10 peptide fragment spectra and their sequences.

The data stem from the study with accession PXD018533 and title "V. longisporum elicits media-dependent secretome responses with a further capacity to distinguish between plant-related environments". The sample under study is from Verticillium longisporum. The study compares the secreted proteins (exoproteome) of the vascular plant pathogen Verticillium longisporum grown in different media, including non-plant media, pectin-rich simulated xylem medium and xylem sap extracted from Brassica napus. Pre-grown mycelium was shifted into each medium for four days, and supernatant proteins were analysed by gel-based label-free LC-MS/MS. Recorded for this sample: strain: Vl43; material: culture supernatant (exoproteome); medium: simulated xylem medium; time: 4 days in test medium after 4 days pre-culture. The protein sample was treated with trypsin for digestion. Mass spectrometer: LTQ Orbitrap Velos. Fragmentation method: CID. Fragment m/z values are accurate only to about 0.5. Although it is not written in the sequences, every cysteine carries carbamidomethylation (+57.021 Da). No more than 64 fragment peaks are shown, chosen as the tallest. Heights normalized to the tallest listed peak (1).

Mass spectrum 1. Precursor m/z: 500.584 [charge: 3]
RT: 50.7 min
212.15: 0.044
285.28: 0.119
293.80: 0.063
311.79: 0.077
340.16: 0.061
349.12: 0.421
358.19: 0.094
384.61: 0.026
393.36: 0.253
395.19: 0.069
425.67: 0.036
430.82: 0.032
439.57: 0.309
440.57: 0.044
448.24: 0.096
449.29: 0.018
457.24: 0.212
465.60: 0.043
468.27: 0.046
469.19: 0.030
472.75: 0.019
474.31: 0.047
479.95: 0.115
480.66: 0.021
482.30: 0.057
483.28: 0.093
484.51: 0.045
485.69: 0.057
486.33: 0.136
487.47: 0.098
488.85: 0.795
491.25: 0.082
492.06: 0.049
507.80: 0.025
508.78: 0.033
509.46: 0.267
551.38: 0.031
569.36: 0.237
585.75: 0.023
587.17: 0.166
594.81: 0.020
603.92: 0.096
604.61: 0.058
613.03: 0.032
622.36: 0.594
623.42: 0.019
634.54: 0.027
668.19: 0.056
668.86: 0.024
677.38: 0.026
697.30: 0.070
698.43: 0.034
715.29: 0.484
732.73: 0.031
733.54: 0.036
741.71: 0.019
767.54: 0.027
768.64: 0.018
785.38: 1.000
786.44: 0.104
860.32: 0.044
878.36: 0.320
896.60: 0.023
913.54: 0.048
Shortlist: {"QEDLTQYLNTFK": "99%"}
Share of listed intensity explained: 61%
Bonds covered: 6 of 11
Neutral mass: 1498.730 Da
Annotation:
349.12 b6-H2O²⁺
358.19 b6²⁺
393.36 y6²⁺
395.19 y3
439.57 b7²⁺
448.24 y7-H2O²⁺
457.24 y7²⁺
468.27 b4-H2O
486.33 b4
491.25 y4-H2O
507.80 y8²⁺
587.17 b5
603.92 b10²⁺
622.36 y5
623.42 y5 iso1
697.30 b6-H2O
698.43 b6-H2O iso1
715.29 b6
785.38 y6
786.44 y6 iso1
860.32 b7-H2O
878.36 b7
913.54 y7

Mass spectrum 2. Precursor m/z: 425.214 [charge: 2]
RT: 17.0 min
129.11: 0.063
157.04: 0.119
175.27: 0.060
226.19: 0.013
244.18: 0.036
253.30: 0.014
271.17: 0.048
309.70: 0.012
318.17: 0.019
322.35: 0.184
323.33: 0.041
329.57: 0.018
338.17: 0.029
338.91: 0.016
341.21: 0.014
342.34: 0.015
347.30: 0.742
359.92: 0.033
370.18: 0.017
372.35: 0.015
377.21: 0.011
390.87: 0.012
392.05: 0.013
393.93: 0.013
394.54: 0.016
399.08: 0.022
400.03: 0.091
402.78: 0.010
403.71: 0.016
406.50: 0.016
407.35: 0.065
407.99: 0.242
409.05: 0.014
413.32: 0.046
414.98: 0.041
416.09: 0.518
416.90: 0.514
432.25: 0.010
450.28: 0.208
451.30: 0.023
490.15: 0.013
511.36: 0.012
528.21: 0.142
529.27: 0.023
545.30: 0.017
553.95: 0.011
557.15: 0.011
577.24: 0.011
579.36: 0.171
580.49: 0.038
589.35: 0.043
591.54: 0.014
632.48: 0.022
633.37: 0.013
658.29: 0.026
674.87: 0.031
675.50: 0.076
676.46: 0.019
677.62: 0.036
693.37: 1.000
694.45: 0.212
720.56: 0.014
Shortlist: {"GVNEQFR": "98%"}
Share of listed intensity explained: 68%
Bonds covered: 5 of 6
Neutral mass: 848.413 Da
Annotation:
129.11 a2
157.04 b2
175.27 y1
271.17 b3
322.35 y2
347.30 y5²⁺
400.03 b4
416.09 p-H2O²⁺
450.28 y3
451.30 y3 iso1
528.21 b5
529.27 b5 iso1
579.36 y4
580.49 y4 iso1
658.29 b6-NH3
693.37 y5
694.45 y5 iso1

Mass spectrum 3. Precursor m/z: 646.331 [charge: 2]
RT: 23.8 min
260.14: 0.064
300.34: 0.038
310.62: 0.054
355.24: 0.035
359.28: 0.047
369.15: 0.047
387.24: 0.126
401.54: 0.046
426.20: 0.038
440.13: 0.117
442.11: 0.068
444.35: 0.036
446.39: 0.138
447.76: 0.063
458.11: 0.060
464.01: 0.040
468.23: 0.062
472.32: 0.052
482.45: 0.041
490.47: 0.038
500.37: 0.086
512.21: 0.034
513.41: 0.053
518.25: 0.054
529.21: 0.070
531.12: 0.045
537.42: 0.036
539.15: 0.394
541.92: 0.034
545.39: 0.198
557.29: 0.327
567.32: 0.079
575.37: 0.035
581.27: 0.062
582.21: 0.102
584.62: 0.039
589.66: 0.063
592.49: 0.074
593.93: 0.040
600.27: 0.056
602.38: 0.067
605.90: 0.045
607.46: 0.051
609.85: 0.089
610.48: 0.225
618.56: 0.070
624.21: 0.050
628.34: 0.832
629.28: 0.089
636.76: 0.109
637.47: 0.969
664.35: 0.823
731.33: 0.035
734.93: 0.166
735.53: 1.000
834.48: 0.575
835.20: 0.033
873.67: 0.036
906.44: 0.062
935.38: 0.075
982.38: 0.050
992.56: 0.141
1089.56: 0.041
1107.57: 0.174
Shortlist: {"LADGTVAPEGAYK": "99%"}
Share of listed intensity explained: 64%
Bonds covered: 7 of 12
Neutral mass: 1290.647 Da
Annotation:
440.13 b5-H2O
468.23 y9²⁺
545.39 y11-H2O²⁺
557.29 b6
567.32 y5
610.48 b7-H2O
628.34 b7
629.28 b7 iso1
637.47 p-H2O²⁺
664.35 y6
735.53 y7
834.48 y8
992.56 y10
1089.56 y11-H2O
1107.57 y11

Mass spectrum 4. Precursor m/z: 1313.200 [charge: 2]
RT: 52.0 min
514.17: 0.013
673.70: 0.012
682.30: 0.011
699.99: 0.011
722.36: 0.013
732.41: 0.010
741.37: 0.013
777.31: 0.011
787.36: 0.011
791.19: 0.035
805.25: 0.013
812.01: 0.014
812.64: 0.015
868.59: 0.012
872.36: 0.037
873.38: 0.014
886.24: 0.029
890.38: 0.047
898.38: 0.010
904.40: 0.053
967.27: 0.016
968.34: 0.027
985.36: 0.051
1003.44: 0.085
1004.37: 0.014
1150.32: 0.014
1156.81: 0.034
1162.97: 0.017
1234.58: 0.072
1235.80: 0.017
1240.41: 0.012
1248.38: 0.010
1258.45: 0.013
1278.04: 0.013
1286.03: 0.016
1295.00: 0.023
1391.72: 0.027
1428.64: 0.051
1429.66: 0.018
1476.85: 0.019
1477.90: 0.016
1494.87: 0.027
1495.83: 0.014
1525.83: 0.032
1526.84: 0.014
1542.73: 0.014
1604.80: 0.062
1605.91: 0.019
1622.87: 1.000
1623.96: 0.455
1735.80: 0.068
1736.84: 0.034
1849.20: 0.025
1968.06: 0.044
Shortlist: {"VVDASSFALLPPGHPQSTVYVLAEK": "90%"}
Share of listed intensity explained: 79%
Bonds covered: 6 of 24
Neutral mass: 2624.385 Da
Annotation:
872.36 b9-H2O
873.38 b9-H2O iso1
890.38 b9
904.40 y8-H2O
985.36 b10-H2O
1003.44 b10
1004.37 b10 iso1
1156.81 y22²⁺
1234.58 y11
1391.72 b14
1428.64 y13
1429.66 y13 iso1
1525.83 y14
1526.84 y14 iso1
1604.80 y15-H2O
1605.91 y15-H2O iso1
1622.87 y15
1623.96 y15 iso1
1735.80 y16
1736.84 y16 iso1

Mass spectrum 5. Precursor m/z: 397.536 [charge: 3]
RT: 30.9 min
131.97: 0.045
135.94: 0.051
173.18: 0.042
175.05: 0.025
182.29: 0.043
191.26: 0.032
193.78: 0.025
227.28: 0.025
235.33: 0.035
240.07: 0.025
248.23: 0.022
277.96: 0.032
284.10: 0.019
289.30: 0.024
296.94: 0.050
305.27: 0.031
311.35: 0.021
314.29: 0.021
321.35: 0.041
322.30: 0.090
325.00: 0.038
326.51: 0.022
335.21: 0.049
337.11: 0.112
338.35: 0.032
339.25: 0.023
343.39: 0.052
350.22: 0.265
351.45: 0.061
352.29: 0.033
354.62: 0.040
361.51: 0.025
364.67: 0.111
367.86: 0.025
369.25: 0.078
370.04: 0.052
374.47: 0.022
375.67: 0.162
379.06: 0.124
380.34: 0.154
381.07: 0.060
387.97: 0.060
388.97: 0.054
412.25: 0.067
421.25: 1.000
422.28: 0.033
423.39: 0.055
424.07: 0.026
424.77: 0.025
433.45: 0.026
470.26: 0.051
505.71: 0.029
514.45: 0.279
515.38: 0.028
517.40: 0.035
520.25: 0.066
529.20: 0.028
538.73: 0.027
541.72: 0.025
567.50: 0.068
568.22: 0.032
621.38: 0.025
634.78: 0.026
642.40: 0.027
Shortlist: {"YWISSEHLR": "99%"}
Share of listed intensity explained: 41%
Bonds covered: 4 of 8
Neutral mass: 1189.586 Da
Annotation:
175.05 y1
322.30 a2
350.22 b2
364.67 y6²⁺
421.25 y7²⁺
514.45 y8²⁺

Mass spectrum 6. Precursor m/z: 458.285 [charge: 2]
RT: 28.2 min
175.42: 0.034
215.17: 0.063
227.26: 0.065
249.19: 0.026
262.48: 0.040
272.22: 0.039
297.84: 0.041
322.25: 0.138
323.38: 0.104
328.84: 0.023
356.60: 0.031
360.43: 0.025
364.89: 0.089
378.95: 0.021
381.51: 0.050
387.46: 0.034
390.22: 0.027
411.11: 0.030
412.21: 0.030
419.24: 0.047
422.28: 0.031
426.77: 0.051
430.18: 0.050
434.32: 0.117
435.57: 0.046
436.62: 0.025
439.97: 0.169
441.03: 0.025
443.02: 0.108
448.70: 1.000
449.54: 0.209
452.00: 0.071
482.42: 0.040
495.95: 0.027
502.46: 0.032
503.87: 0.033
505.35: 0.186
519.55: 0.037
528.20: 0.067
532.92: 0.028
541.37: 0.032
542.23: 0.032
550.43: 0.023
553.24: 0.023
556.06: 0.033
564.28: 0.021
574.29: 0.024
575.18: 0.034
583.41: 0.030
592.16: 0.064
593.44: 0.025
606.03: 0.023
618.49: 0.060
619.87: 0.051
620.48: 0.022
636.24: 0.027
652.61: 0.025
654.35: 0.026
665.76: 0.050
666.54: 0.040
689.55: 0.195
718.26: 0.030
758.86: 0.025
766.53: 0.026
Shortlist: {"LIALATTGR": "98%"}
Share of listed intensity explained: 18%
Bonds covered: 5 of 8
Neutral mass: 914.555 Da
Annotation:
215.17 y2-NH3
227.26 b2
434.32 y4
482.42 b5
505.35 y5
583.41 b6
618.49 y6
689.55 y7

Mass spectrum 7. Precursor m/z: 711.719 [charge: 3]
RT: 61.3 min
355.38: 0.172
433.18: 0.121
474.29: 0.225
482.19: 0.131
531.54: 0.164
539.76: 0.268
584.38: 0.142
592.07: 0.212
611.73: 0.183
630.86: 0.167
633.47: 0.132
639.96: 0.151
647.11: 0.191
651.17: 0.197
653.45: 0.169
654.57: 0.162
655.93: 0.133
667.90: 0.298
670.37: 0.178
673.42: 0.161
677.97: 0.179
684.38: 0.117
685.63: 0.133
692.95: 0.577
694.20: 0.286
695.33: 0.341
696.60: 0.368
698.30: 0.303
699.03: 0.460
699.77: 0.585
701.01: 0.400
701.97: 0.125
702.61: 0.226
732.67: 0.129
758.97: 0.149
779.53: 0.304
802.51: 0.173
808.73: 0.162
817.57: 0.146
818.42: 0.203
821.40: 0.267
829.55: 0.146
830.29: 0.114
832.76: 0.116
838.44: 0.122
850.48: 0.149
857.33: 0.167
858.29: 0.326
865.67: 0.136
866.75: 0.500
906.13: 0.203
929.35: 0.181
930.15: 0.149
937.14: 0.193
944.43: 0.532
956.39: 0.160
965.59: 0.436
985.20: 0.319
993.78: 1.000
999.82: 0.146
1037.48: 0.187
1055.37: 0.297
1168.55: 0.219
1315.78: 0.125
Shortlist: {"ETGIVSNVGVVLFENTDLVK": "90%"}
Share of listed intensity explained: 35%
Bonds covered: 9 of 19
Neutral mass: 2132.135 Da
Annotation:
474.29 y4
482.19 b5-H2O
539.76 y9²⁺
817.57 y15²⁺
818.42 y7
821.40 b16-H2O²⁺
830.29 b16²⁺
857.33 b9
866.75 y16²⁺
944.43 b18²⁺
956.39 b10
965.59 y8
985.20 b19-H2O²⁺
993.78 b19²⁺ or y19-H2O²⁺
1037.48 b11-H2O
1055.37 b11
1168.55 b12
1315.78 b13

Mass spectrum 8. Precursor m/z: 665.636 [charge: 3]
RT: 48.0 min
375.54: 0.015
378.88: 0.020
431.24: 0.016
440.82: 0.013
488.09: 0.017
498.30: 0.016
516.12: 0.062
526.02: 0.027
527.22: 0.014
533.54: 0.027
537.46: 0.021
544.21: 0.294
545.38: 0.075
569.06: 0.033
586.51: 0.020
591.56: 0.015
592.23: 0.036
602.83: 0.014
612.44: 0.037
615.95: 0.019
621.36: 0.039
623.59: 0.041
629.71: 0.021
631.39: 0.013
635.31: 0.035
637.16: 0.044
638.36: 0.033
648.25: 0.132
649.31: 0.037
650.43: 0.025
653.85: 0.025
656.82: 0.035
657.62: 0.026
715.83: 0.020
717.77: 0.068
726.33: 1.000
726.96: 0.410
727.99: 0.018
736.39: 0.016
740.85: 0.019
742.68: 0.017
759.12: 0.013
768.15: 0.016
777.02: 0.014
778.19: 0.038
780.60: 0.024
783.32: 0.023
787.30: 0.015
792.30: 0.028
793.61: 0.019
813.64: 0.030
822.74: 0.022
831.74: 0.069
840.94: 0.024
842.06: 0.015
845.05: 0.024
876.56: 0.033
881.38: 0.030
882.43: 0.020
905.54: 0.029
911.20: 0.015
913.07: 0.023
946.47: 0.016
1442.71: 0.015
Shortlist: {"ADFPIPGDDSVTCNSLMR": "90%"}
Share of listed intensity explained: 42%
Bonds covered: 2 of 17
Neutral mass: 1993.886 Da
Annotation:
544.21 b5
545.38 b5 iso1
726.33 y13²⁺
881.38 y7
882.43 y7 iso1

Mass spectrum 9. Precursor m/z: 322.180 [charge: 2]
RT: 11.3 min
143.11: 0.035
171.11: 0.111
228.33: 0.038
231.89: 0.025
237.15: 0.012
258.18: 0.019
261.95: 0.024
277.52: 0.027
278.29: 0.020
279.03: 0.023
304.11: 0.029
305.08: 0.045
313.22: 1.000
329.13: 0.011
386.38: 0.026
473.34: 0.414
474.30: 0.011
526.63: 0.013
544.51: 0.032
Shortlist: {"VASGPGR": "99%"}
Share of listed intensity explained: 87%
Bonds covered: 4 of 6
Neutral mass: 642.345 Da
Annotation:
143.11 a2
171.11 b2
258.18 b3
313.22 p-H2O²⁺
329.13 y3
386.38 y4
473.34 y5
474.30 y5 iso1
544.51 y6

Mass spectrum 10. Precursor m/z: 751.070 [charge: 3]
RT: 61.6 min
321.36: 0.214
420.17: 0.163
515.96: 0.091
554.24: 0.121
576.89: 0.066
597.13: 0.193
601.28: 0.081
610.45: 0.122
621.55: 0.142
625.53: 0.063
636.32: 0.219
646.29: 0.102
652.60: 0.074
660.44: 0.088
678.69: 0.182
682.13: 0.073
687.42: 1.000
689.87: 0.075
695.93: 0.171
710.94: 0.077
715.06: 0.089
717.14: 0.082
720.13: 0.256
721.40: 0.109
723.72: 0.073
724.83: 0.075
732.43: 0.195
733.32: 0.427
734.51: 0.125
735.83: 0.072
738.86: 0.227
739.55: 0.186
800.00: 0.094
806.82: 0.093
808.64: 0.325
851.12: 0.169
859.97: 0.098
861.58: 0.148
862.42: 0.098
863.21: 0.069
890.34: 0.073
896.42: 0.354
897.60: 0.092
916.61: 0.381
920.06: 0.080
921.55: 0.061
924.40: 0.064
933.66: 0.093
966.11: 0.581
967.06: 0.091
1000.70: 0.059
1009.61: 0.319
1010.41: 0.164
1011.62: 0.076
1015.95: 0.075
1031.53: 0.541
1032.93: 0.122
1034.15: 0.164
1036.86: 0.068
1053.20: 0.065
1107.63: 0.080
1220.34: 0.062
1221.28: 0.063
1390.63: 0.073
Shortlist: {"AGGEASYFINPIGIQSLIVSSK": "99%"}
Share of listed intensity explained: 53%
Bonds covered: 14 of 21
Neutral mass: 2250.188 Da
Annotation:
321.36 y3
420.17 y4
554.24 b11²⁺
621.55 y12²⁺
636.32 b7
646.29 y6
678.69 y13²⁺
695.93 b14²⁺
733.32 y7
734.51 y7 iso1
808.64 y15²⁺
851.12 b17-H2O²⁺
859.97 b17²⁺
861.58 y8
862.42 y8 iso1
890.34 y16²⁺
896.42 b9
897.60 b9 iso1
916.61 b18²⁺
924.40 y17-H2O²⁺
933.66 y17²⁺
966.11 b19²⁺
1000.70 b20-H2O²⁺
1009.61 b20²⁺
1031.53 y10
1107.63 b11
1390.63 b14